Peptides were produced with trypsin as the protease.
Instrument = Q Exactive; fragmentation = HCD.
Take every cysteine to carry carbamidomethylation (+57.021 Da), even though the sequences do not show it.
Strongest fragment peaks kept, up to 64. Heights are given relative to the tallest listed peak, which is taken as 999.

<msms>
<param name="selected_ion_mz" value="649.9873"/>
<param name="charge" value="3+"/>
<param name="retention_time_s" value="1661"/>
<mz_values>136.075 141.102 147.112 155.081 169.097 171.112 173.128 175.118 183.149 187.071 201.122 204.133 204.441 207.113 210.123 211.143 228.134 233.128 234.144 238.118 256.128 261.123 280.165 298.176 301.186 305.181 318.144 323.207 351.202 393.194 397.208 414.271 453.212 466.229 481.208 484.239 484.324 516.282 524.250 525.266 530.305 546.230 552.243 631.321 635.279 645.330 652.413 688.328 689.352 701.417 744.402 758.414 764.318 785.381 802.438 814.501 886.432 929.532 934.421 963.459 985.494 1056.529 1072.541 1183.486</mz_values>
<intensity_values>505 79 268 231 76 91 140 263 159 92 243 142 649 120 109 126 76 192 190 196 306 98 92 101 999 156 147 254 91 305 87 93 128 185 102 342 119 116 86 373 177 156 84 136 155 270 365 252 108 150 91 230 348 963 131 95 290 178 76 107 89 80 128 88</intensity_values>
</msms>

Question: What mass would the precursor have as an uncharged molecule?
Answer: 1946.940 Da [(m/z − 1.00728) × 3].

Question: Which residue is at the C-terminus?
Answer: Lysine, i.e. K.

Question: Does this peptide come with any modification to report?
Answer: Yes, the peptide bears oxidation on M5.

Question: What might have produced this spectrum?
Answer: GGVSM[Oxidation]PLSFAVTPYGYASK
Confidence: 99%
Alternative assignments: -

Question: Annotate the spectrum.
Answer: y(1) +K (147.112), y(2) +S (234.144), y(3) +A (305.181), y(5) +GY (525.266), y(6) +Y (688.328), y(7) +P (785.381), y(7)++ (393.194), y(8) +T (886.432), y(9) +V (985.494), y(10) +A (1056.529), b(10) (963.459), internal-PLS-H2O (280.165), internal-PLS (298.176), internal-PYG (318.144), internal-PYGY (481.208), internal-PLSFA (516.282), internal-PYGYA (552.243), Y immonium (136.075)

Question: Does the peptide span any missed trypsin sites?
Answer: No site was missed.